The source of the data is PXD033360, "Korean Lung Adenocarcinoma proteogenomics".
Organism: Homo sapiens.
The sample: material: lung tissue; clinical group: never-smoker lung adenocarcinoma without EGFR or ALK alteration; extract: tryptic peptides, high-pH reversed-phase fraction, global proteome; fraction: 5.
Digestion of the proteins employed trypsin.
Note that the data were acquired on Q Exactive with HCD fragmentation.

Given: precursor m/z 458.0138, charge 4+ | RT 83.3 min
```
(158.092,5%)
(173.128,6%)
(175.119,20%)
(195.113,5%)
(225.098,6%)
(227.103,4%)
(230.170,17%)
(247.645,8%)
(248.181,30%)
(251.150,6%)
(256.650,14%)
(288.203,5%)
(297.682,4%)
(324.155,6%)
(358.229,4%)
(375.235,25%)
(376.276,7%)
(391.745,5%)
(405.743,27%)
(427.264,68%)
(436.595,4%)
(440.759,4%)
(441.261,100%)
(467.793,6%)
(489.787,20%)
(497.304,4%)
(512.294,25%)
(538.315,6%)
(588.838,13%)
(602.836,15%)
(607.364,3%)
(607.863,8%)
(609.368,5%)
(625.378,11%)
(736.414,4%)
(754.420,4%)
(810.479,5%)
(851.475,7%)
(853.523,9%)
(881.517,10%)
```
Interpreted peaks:
158.09 → y1-NH3
175.12 → y1
195.11 → internal PP
225.10 → internal HS
227.10 → internal PE
230.17 → cleaved tag
247.65 → y4-H2O(2+)
251.15 → internal LH
256.65 → y4(2+)
288.20 → y2
297.68 → b3-NH3(2+)
324.16 → internal PPE
358.23 → b1
375.24 → y3
405.74 → b6(2+)
441.26 → b7(2+)
489.79 → b8(2+)
497.30 → b2-NH3
512.29 → y4
538.32 → b9(2+)
602.84 → b10(2+)
607.36 → y5-H2O
625.38 → y5
736.41 → y14(2+)
754.42 → y6
810.48 → b6
851.48 → y7
853.52 → a7
881.52 → b7
First choice: (+229.16)-QRPAAGAPPELHSLR
Reliability: 99%
Monoisotopic mass: 1828.0271 Da | Precursor mass error: -0.5 ppm | Matched intensity: 71% | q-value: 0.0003 | Source protein: Protein Hook homolog 2 (HOOK2, Q96ED9) | Neutral mass: 1828.026 Da | Order not fixed by the main ion series: R2-G6